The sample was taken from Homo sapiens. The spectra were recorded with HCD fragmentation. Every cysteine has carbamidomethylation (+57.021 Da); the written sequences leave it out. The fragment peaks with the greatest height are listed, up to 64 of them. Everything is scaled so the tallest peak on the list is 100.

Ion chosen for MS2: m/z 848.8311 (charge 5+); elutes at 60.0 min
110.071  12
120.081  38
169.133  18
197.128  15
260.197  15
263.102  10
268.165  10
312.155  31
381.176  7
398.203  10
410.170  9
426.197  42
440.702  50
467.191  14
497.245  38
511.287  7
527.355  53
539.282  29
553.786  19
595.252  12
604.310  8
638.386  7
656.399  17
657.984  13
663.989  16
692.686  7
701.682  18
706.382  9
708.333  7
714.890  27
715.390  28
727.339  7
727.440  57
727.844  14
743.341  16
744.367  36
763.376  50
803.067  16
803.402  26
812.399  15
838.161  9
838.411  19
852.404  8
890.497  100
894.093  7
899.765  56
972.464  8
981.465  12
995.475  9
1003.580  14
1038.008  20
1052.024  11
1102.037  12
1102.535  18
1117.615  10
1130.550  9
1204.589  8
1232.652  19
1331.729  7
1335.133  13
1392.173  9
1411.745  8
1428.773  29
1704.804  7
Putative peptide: MLSVAGADHIITMDLHASQIQGFFDIPVDNLYAEPAVLK
Confidence: 90%
Mass error: -4.6 ppm | Explained intensity: 47% | Protein's organism: Homo sapiens | Precursor neutral mass: 4239.119 Da
Annotated peaks: y2 at 260.20, y5 at 527.36, y6 at 656.40, y7 at 727.44, y8 at 890.50, y9 at 1003.58, y10 at 1117.62, y11 at 1232.65, y12 at 1331.73, y13 at 1428.77, y13 2+ at 714.89, y6-H2O at 638.39, y13-NH3 at 1411.75, y13-NH3 2+ at 706.38, b8-H2O at 727.34, internal PAV at 268.17, internal PVD at 312.16, internal FFD at 410.17, internal PVDN at 426.20, internal GFFD at 467.19, internal PVDNL at 539.28, H immonium at 110.07, F immonium at 120.08, y13 2+ isotope at 715.39